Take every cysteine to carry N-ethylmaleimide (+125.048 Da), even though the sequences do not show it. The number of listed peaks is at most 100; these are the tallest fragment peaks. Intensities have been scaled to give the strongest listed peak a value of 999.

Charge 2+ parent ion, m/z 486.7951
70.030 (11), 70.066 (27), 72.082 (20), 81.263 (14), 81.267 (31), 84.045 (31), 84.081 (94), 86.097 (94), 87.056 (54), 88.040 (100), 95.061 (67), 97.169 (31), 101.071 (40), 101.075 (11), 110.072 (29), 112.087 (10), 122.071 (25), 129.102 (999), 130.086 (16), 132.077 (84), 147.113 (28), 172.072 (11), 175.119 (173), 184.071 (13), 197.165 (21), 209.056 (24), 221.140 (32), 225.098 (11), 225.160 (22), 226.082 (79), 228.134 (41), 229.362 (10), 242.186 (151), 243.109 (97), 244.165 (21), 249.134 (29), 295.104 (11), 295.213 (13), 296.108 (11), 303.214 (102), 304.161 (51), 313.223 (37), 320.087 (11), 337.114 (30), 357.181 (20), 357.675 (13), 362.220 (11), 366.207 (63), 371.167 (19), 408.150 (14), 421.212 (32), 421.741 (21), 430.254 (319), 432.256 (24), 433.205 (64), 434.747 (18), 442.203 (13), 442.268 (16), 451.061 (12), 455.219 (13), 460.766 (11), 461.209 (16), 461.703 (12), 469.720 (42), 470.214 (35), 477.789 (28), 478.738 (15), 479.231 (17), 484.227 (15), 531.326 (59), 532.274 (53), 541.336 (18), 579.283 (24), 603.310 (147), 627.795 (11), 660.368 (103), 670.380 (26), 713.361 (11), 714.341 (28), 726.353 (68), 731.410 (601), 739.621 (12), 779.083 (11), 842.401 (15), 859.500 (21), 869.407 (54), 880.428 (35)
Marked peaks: 175.119 is y1 | 303.214 is y2 | 432.256 is y3 | 531.326 is y4 | 660.368 is y5 | 731.410 is y6 | 366.207 is y6^2 | 859.500 is y7 | 430.254 is y7^2 | 242.186 is b2 | 313.223 is b3 | 442.268 is b4 | 541.336 is b5 | 670.380 is b6 | 421.741 is y7-NH3^2 | 225.160 is b2-NH3 | 295.213 is b3-H2O | 477.789 is parent-H2O^2 | 72.082 is immonium V | 84.045 is immonium E-H2O | 84.081 is immonium K-NH3 | 86.097 is immonium L/I | 112.087 is immonium R-NH3
Leading candidate: LKAEVEKR
ID confidence: 0.99
Other contenders: none found
Modified residues: none | Chemical formula: C42H77N13O13 | Calculated monoisotopic mass: 971.5764 Da | Matched intensity: 41% | Cleavages seen: 7 of 7 | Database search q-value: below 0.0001 | Protein: Chromatin-remodeling complex ATPase chain Iswi (Iswi, Q24368) | Taxon: Drosophila melanogaster | Order not fixed by the main ion series: none

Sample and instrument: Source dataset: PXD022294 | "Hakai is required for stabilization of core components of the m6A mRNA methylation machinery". In terms of species, the sample is from Drosophila melanogaster. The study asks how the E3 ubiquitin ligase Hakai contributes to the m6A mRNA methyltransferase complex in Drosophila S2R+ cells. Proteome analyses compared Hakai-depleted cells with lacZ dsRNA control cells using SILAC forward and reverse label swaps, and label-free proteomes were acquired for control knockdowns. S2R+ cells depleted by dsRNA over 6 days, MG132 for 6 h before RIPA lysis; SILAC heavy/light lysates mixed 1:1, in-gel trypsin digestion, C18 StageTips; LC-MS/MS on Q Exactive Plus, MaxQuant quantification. Conditions of this sample: strain: S2R+; material: cells; genotype: control knockdown (lacZ dsRNA). For digestion, trypsin was used. Mass spectrometer Q Exactive Plus, fragmentation HCD.